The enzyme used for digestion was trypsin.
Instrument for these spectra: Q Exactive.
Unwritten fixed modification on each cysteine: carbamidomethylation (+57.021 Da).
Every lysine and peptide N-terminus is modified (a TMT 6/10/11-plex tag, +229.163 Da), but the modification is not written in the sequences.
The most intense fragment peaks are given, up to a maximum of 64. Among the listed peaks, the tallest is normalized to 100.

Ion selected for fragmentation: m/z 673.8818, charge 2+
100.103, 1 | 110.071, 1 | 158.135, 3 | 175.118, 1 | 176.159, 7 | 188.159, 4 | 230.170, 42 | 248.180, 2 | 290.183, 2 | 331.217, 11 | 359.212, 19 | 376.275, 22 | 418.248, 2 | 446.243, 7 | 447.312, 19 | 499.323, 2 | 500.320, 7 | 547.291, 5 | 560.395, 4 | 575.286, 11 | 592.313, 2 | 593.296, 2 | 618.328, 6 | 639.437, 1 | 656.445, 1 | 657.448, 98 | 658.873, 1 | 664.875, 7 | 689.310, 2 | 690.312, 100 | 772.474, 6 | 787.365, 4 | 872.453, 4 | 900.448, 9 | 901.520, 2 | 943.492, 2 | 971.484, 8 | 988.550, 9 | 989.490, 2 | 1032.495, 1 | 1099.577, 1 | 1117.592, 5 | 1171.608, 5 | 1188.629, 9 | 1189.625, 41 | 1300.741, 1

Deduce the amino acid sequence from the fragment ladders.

The 2+ precursor ion, m/z 673.8818, has neutral mass 1345.749 Da.

In the y series, reading runs from the C-terminus and begins at water plus a proton (19.018):
y1 376.275: +357.257 = K(+229.16)
y2 447.312: +71.037 = A
y3 560.395: +113.083 = L/I
y4 657.448: +97.053 = P
y5 772.474: +115.026 = D
y6 901.520: +129.046 = E
y7 988.550: +87.030 = S
Interval from the last y ion to the full peptide (MH+): 358.21 = E with the terminal +229.16

Beginning at a proton (1.007), read the b ions from the N-terminus:
b1 359.212: +358.205 = E with the terminal +229.16
b2 446.243: +87.031 = S
b3 575.286: +129.043 = E
b4 690.312: +115.026 = D
b5 787.365: +97.053 = P
b6 900.448: +113.083 = L/I
b7 971.484: +71.036 = A
(MH+ - H2O) less the final b ion: 357.26 = K(+229.16)

Match = ESEDPLAK, mass (calc.) = 1345.749 Da. These steps cannot tell L from I.

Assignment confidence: 99%
Fragment ions:
intact tag	230.170
a1	331.217
b1	359.212
y1	376.275
a2	418.248
b2	446.243
y2	447.312
a3	547.291
y3	560.395
b3	575.286
y4-H2O	639.437
y4	657.448
prec-H2O^2	664.875
b4	690.312
y5	772.474
b5	787.365
a6	872.453
b6	900.448
y6	901.520
a7	943.492
b7	971.484
y7	988.550